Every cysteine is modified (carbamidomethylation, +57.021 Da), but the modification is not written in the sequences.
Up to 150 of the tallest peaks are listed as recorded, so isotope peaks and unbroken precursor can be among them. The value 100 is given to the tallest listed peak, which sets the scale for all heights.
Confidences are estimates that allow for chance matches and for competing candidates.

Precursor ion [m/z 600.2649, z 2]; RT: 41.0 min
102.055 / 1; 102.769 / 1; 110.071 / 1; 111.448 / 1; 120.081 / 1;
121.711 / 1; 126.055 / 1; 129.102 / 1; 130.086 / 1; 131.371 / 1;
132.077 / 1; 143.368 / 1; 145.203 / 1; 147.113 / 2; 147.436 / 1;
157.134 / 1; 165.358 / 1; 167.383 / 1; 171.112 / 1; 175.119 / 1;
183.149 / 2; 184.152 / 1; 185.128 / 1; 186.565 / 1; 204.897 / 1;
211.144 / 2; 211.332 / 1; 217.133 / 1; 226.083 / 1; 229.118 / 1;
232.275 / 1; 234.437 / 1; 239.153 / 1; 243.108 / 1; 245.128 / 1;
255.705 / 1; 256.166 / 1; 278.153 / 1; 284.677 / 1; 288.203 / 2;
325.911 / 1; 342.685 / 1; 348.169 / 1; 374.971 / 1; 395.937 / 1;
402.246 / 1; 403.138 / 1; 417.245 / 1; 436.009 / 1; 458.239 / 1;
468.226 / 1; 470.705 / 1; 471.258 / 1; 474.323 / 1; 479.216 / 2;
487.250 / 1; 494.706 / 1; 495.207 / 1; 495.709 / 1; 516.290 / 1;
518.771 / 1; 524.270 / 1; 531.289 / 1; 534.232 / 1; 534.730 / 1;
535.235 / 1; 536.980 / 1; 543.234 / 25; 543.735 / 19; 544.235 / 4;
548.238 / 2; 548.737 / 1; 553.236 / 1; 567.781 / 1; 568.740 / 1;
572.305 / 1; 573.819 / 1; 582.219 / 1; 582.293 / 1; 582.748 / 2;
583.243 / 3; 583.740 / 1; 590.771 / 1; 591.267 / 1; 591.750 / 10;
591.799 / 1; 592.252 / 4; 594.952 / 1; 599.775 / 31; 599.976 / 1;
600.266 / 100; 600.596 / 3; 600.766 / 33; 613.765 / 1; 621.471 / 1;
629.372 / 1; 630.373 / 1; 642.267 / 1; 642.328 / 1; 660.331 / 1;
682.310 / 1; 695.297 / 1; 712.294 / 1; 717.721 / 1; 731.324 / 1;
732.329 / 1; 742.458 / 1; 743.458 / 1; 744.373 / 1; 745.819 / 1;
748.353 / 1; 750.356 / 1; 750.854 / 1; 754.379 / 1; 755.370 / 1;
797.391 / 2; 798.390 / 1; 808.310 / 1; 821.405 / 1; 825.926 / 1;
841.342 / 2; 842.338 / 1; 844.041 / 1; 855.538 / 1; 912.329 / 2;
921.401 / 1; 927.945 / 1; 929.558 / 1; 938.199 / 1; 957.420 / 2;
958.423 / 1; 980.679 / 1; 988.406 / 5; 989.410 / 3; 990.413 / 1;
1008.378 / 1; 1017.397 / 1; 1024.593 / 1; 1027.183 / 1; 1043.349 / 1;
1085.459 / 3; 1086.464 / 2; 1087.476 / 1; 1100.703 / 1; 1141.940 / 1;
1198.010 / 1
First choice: NQCHENEIR (99%)
Modified residues: only the fixed ones | Chemical formula: C46H74N18O18S | Mass error: +0.3 ppm | Bonds covered: 7 of 8 | Order taken from the database: N1-Q2
Fragment matches:
ion	m/z
immonium E	102.055
immonium H	110.071
y1	175.119
b2-NH3	226.083
b2	243.108
y2	288.203
b3	403.138
y3	417.245
y7-NH3(2+)	470.705
y7(2+)	479.216
y4	531.289
y8-H2O(2+)	534.232
y8-H2O(2+) 13C	534.730
y8-H2O(2+) 13C2	535.235
p-NH3(2+)	591.750
p-NH3(2+) 13C	592.252
p(2+)	600.266
p(2+) 13C	600.766
y5	660.331
y6	797.391
y6 13C	798.390
b7	912.329
y7	957.420
y7 13C	958.423
b8-NH3	1008.378

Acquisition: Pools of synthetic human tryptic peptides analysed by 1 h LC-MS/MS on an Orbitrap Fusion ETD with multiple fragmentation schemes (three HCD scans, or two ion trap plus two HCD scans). Recorded for this sample: run type: standard. The experiment used HCD for fragmentation. Origin: chemical peptide synthesis.